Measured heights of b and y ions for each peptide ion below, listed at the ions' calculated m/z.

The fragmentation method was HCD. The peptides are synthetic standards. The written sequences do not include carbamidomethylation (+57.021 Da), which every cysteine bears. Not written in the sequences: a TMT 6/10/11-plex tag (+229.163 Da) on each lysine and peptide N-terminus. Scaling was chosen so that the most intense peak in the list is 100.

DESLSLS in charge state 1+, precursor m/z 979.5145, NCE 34
219.134; 1 "y(2)"
345.197; 67 "b(1)"
474.240; 68 "b(2)"
561.272; 100 "b(3)"
674.356; 58 "b(4)"
761.388; 73 "b(5)"
874.472; 16 "b(6)"

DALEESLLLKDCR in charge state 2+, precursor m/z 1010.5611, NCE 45
175.119; 20 "y(1)"
335.150; 100 "y(2)"
345.197; 95 "b(1)"
416.234; 61 "b(2)"
450.177; 5 "y(3)"
529.318; 27 "b(3)"
658.361; 26 "b(4)"
787.404; 22 "b(5)"
807.434; 4 "y(4)"
874.436; 29 "b(6)"
920.518; 4 "y(5)"
987.520; 10 "b(7)"
1033.603; 2 "y(6)"
1100.604; 6 "b(8)"
1146.687; 1 "y(7)"
1233.719; 4 "y(8)"
1362.761; 2 "y(9)"
1491.804; 2 "y(10)"

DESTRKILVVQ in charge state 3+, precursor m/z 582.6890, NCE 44
147.076; 100 "y(1)"
246.145; 27 "y(2)"
345.197; 54 "b(1)"
409.714; 17 "b(5)++"
458.297; 6 "y(4)"
474.240; 36 "b(2)"
561.272; 23 "b(3)"
588.343; 7 "b(6)++"
644.885; 17 "b(7)++"
662.319; 12 "b(4)"
701.435; 26 "y(10)++"
750.961; 4 "b(9)++"
818.421; 16 "b(5)"

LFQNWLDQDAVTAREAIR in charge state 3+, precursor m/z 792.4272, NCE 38
175.119; 49 "y(1)"
288.203; 3 "y(2)"
322.696; 1 "y(5)++"
343.254; 33 "b(1)"
358.214; 3 "y(6)++"
359.240; 16 "y(3)"
408.738; 2 "y(7)++"
458.272; 3 "y(8)++"
488.283; 8 "y(4)"
490.323; 21 "b(2)"
493.791; 100 "y(9)++"
551.304; 3 "y(10)++"
615.333; 68 "y(11)++"
618.381; 23 "b(3)"
672.847; 5 "y(12)++"
715.421; 3 "y(6)"
729.389; 5 "y(13)++"
732.424; 48 "b(4)"
816.469; 3 "y(7)"
822.429; 8 "y(14)++"
879.450; 7 "y(15)++"
918.503; 19 "b(5)"
943.479; 4 "y(16)++"
944.499; 3 "b(14)++"
986.574; 9 "y(9)"
1009.021; 7 "b(15)++"
1017.014; 18 "y(17)++"
1031.588; 8 "b(6)"
1044.539; 8 "b(16)++"
1101.081; 9 "b(17)++"
1101.601; 13 "y(10)"
1146.615; 19 "b(7)"
1229.660; 4 "y(11)"
1389.700; 9 "b(9)"

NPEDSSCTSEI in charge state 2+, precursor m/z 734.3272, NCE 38
132.102; 9 "y(1)"
261.145; 4 "y(2)"
344.213; 99 "b(1)"
348.177; 2 "y(3)"
441.266; 5 "b(2)"
570.308; 41 "b(3)"
685.335; 100 "b(4)"
772.367; 52 "b(5)"
859.399; 61 "b(6)"
1019.430; 19 "b(7)"
1120.478; 6 "b(8)"
1207.510; 2 "b(9)"
1336.552; 2 "b(10)"